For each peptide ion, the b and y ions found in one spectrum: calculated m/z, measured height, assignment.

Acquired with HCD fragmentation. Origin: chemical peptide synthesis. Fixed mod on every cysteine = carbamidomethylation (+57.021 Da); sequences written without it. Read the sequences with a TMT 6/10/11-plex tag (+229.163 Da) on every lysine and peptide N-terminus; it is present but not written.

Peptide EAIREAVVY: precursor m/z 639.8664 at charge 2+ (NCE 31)
182.081, 1200 = y1
281.150, 1600 = y2
350.221, 800 = b4²⁺
359.213, 1100 = b1
414.742, 1100 = b5²⁺
430.250, 600 = b2
450.261, 1600 = b6²⁺
499.795, 5200 = b7²⁺
543.334, 900 = b3
549.329, 10000 = b8²⁺
736.399, 400 = y6
849.483, 500 = y7
899.515, 400 = b6
920.520, 1899 = y8
998.583, 2000 = b7
1097.652, 900 = b8

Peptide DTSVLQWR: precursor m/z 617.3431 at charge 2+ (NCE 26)
175.119, 5498 = y1
345.197, 4099 = b1
361.198, 1100 = y2
446.245, 1100 = b2
489.257, 800 = y3
533.277, 1300 = b3
602.341, 2100 = y4
632.345, 5498 = b4
701.409, 800 = y5
745.429, 5801 = b5
788.441, 1400 = y6
873.488, 10000 = b6
889.489, 5400 = y7
1059.567, 2500 = b7

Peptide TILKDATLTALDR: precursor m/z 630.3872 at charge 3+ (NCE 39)
175.119, 10000 = y1
290.146, 500 = y2
331.218, 3301 = b1
403.230, 300 = y3
444.302, 2400 = b2
457.826, 900 = b4²⁺
474.267, 800 = y4
515.339, 4700 = b5²⁺
550.858, 2100 = b6²⁺
557.386, 1300 = b3
575.315, 1000 = y5
601.381, 3601 = b7²⁺
657.924, 1300 = b8²⁺
666.888, 300 = y10²⁺
688.399, 700 = y6
708.447, 1600 = b9²⁺
723.430, 800 = y11²⁺
743.966, 400 = b10²⁺
779.972, 600 = y12²⁺
789.446, 800 = y7
800.508, 300 = b11²⁺
858.021, 1300 = b12²⁺
860.484, 4399 = y8
975.511, 1500 = y9
1332.768, 300 = y10

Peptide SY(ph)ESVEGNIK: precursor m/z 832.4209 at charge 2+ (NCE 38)
317.202, 3101 = b1
376.276, 10000 = y1
489.360, 3101 = y2
560.232, 1500 = b2
603.403, 1400 = y3
660.424, 5400 = y4
689.274, 3201 = b3
776.307, 2000 = b4
789.467, 3601 = y5
875.375, 1700 = b5
888.535, 1000 = y6
975.567, 1700 = y7
1004.418, 3000 = b6
1061.439, 800 = b7
1104.610, 500 = y8
1175.482, 2300 = b8
1288.566, 1100 = b9